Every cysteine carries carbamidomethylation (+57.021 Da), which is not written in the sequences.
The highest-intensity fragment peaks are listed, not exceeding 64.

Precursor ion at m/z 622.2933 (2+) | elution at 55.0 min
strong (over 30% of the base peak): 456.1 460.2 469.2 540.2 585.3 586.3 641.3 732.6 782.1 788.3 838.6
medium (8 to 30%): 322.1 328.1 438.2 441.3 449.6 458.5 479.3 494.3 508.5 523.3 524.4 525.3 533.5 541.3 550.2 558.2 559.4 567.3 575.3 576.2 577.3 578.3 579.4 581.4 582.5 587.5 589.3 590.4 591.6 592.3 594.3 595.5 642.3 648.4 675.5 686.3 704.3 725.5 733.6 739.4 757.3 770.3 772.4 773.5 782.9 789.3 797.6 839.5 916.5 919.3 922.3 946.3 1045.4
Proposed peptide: (+42.01)-VGEQFTAM(+15.99)FR
ID confidence: fairly confident
Other contenders: none in contention
Elemental formula: C55H82N14O17S
Theoretical neutral mass: 1242.5703 Da
Error: +1.4 ppm
Matched intensity: 42%
Backbone bonds with an ion: 7 of 9
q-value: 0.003
Stretches of unproven order: V1-G2, F9-R10
Peak identities: y(2) 322.1, y(3) 469.2, y(4) 540.2, y(5) 641.3, y(6) 788.3, y(7) 916.5, y(8) 1045.4, b(3) 328.1, b(4) 456.1, b(6) 704.3, b(8) 922.3, y(6)-H2O 770.3, b(4)-H2O 438.2, b(5)-H2O 585.3, b(6)-H2O 686.3, b(7)-H2O 757.3, y(8)²⁺ or y(4)-NH3 523.3, y(4) isotope 541.3, y(5) isotope 642.3, y(6) isotope 789.3

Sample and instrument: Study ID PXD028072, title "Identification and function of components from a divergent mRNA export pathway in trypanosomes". The biological material was derived from Trypanosoma cruzi Dm28c. Experimental condition: strain: Dm28c; genotype: wild type. The proteins underwent trypsin digestion. Data acquired on LTQ Orbitrap XL ETD. Low-resolution MS/MS; allow 0.5 m/z on fragment masses.